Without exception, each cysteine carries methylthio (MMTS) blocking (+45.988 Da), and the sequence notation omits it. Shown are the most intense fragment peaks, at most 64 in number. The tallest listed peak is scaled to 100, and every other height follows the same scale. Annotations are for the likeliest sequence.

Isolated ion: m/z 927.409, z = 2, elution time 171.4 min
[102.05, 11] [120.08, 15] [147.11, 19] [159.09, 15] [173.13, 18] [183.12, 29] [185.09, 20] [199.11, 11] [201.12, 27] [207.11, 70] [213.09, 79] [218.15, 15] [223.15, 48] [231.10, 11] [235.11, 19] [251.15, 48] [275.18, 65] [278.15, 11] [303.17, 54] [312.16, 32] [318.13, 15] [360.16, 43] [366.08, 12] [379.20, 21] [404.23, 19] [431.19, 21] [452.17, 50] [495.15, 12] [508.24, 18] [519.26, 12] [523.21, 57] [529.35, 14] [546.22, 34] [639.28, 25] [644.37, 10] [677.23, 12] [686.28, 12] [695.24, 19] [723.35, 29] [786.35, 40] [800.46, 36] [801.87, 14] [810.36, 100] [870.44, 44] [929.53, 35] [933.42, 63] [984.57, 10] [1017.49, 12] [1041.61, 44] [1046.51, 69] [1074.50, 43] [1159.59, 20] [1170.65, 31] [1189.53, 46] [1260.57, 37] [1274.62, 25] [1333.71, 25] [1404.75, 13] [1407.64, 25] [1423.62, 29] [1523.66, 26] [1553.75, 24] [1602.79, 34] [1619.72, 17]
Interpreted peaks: 147.11 -> y1 +K, 218.15 -> y2 +A, 404.23 -> y3 +W, 519.26 -> y4 +D, 723.35 -> y6 +GF, 1017.49 -> y8 +FF, 1074.50 -> y9 +G, 1189.53 -> y10 +D, 1260.57 -> y11 +A, 1407.64 -> y12 +F, 1619.72 -> y14 +PD, 810.36 -> y14++, 235.11 -> b2 +SF, 201.12 -> y2-NH3, 207.11 -> a2, 360.16 -> int(FPD), 546.22 -> int(PDFAD), 120.08 -> Imm-F, 159.09 -> Imm-W
Interpretation: SFPDFADGFFGFDWAK (0.99)
PTMs: none
Chemical formula: C92H112N18O24
Theoretical neutral mass: 1852.8097 Da
Intensity explained: 31%
Bond coverage: 11 of 15
Protein match: C1q domain-containing protein (HPBE_LOCUS13512, A0A183FY25)
Location: 40-55
Organism: Heligmosomoides polygyrus
Precursor neutral mass: 1852.803 Da
Stretches of unproven order: S1-F2, P3-D4, G11-F12

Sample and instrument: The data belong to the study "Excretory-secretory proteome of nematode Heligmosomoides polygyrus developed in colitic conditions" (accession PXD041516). The biological source of the sample is Heligmosomoides polygyrus bakeri. The study compares the excretory-secretory proteins of Heligmosomoides polygyrus bakeri fourth-stage larvae, males and females, that developed in mice with dextran sulphate sodium-induced colitis or in untreated control mice. Larvae were collected six days after infection, cultured by sex, and their secreted proteins identified by LC-MS/MS. The sample: material: excretory-secretory products; time: L4 stage (6 days post infection). The proteins underwent trypsin digestion. Spectra from LTQ Orbitrap Elite.